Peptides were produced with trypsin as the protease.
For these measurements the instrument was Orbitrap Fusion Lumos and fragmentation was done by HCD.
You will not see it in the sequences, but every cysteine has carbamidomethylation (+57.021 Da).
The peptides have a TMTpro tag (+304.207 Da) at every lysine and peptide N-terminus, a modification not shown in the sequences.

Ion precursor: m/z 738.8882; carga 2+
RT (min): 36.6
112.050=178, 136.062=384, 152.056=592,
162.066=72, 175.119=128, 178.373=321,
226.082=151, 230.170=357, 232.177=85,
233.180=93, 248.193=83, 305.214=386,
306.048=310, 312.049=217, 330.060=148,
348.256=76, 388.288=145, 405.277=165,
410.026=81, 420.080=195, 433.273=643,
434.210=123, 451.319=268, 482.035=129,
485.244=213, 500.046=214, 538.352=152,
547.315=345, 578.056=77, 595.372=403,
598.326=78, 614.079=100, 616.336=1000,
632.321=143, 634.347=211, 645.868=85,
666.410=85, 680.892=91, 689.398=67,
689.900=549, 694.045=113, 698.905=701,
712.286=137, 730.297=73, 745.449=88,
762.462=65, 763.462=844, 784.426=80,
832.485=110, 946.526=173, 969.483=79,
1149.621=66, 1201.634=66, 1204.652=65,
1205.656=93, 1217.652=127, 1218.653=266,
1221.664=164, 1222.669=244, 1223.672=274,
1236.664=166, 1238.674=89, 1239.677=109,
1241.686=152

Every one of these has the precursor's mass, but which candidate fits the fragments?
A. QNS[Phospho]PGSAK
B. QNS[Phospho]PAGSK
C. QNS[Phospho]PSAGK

Candidate B, QNS[Phospho]PAGSK.

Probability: 99%
Peak labels: 305.214 (intact tag) | 405.277 (a1) | 433.273 (b1) | 451.319 (y1) | 538.352 (y2) | 547.315 (b2) | 595.372 (y3) | 616.336 (b3-98) | 666.410 (y4) | 689.900 (prec-98^2) | 745.449 (y5-18) | 763.462 (y5) | 784.426 (b5-98) | 832.485 (y6-98) | 946.526 (y7-98)